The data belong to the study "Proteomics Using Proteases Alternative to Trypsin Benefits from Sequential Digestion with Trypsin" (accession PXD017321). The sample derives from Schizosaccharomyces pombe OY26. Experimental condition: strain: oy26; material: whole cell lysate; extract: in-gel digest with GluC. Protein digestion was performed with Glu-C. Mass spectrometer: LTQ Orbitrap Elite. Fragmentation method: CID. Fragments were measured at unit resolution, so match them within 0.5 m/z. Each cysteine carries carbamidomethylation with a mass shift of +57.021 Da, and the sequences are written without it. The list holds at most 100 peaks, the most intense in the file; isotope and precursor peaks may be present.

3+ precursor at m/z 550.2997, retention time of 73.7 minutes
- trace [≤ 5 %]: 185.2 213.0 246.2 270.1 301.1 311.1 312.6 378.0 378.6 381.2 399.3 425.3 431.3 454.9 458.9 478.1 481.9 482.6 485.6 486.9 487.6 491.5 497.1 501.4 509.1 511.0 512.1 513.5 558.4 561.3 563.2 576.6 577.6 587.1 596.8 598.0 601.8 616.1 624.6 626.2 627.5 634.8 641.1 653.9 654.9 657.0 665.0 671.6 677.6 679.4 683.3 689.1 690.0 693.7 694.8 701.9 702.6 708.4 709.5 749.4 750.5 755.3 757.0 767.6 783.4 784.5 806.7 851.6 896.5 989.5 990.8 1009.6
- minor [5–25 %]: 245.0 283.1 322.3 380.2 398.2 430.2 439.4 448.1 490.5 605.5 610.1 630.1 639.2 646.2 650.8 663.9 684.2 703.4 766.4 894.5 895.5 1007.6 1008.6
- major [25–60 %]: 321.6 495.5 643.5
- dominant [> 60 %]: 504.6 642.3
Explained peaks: y2 +PE = 245.0; y4 +GK = 430.2; y6 +PD = 642.3; y6^2 = 321.6; b5 = 766.4; b6 +K = 894.5; b6^2 = 448.1; b7 +I = 1007.6; b7^2 = 504.6; b5-NH3 = 749.4; b7-H2O = 989.5; b10-H2O^2 = 630.1; y11^3 or b6-NH3^2 = 439.4; b7-H2O^2 or b12-H2O^3 = 495.5; y4 iso1 = 431.3; b6 iso1 = 895.5; b7 iso1 = 1008.6
Putative IDs:
1. WFRIYKIPDGKPE (confidence 99%)
Mods: none
Theoretical neutral mass: 1647.8773 Da
Precursor mass error: -0.0 ppm
Intensity explained: 54%
Source protein: Inorganic pyrophosphatase (ppa1, P19117)
Residues: 190-202
Organism: Schizosaccharomyces pombe